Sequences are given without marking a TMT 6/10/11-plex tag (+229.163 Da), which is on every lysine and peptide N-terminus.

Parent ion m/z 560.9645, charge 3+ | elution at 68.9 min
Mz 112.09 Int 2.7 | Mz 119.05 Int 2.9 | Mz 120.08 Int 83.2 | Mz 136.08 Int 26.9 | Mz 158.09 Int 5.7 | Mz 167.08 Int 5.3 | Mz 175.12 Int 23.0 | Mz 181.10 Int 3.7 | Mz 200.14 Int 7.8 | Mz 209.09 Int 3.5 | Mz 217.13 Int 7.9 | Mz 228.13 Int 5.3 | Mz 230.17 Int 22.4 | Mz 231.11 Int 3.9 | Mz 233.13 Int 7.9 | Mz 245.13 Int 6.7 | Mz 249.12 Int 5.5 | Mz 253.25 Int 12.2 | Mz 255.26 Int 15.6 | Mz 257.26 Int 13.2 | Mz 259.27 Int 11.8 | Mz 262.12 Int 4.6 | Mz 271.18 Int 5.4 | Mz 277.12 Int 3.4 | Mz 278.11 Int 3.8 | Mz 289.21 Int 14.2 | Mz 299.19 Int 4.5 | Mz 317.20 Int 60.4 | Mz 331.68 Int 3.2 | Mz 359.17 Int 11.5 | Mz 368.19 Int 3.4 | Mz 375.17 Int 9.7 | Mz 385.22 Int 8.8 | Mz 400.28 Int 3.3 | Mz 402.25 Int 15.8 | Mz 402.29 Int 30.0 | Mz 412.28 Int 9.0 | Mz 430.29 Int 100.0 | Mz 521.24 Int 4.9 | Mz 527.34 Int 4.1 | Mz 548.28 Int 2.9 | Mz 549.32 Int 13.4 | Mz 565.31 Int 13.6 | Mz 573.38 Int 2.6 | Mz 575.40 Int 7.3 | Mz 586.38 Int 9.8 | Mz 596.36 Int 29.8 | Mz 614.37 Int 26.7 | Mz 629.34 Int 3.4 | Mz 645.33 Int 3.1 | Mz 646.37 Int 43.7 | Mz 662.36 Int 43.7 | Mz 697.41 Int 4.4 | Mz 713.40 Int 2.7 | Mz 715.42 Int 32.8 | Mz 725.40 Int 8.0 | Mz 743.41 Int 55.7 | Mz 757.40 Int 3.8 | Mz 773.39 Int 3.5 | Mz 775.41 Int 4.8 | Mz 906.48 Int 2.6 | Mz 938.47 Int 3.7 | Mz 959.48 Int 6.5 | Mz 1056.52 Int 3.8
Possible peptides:
1. SLPSEFEP[Oxidation]FNLR [about even, 40%]
Fragment ions: 430.29 b2+ | 120.08 F immonium | 317.20 b1+ | 743.41 b5+ | 662.36 y5+ | 715.42 a5+ | 402.29 a2+ | 596.36 b4-H2O+ | 614.37 b4+ | 175.12 y1+ | 230.17 cleaved tag | 402.25 y3+ | 289.21 a1+ | 549.32 y4+ | 586.38 a4+ | 375.17 int P[Oxidation]FN | 412.28 b2-H2O+ | 385.22 y3-NH3+ | 725.40 b5-H2O+ | 200.14 int NL-CO | 158.09 y1-NH3+ | 249.12 int EF-CO | 271.18 y2-NH3+ | 228.13 int NL | 262.12 int FN | 527.34 b3+ | 938.47 y7+ | 773.39 y6-H2O+ | 277.12 int EF | 331.68 y5++ | 645.33 y5-NH3+ | 112.09 R-NH3 immonium

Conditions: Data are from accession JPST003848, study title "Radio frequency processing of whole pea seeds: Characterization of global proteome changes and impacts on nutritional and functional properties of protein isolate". Material from Lathyrus oleraceus subsp. oleraceus was analysed. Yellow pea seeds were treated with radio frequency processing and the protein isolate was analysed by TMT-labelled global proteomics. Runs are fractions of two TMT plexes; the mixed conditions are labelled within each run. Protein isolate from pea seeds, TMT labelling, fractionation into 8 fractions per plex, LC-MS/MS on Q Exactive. Conditions of this sample: material: seed protein isolate. The proteins were cleaved with trypsin. The experiment used Q Exactive as its mass spectrometer.